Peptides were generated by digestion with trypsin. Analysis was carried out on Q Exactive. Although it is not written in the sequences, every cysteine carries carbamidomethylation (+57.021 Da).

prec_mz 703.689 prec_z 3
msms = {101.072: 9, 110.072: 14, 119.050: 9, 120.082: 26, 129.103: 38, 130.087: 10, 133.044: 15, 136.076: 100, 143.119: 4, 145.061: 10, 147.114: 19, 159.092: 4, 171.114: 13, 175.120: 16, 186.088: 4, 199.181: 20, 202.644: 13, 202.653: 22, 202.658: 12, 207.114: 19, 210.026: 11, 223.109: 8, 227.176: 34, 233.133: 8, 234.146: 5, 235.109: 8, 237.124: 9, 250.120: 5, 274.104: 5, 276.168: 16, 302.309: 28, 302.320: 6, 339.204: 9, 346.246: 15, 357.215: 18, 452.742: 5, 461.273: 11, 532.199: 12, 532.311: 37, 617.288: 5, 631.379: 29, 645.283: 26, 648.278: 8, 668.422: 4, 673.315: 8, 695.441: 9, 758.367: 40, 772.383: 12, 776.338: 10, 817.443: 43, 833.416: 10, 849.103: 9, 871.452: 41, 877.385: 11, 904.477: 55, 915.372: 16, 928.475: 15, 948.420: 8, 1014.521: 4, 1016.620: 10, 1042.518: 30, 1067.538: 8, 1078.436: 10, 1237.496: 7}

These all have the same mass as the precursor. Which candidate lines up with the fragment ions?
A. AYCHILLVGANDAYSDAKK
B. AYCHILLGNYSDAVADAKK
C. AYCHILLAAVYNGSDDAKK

Answer B: AYCHILLGNYSDAVADAKK. Match counts for b and y ions: 8 for A, 16 for B and 8 for C.

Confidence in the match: very strong, 99%
Peaks accounted for:
immonium H: 110.072
y1-H2O: 129.103
y1-NH3: 130.087
immonium C(cam): 133.044
immonium Y: 136.076
int(LG-CO): 143.119
y1: 147.114
int(LG): 171.114
int(IL-CO): 199.181
a2: 207.114
int(IL): 227.176
b2: 235.109
int(SDA): 274.104
y3: 346.246
y9 2+: 452.742
y4: 461.273
b4: 532.199
y5: 532.311
a5: 617.288
y6: 631.379
b5: 645.283
b6: 758.367
y8: 817.443
b7: 871.452
y9: 904.477
b8: 928.475
a9: 1014.521
b9: 1042.518
y10: 1067.538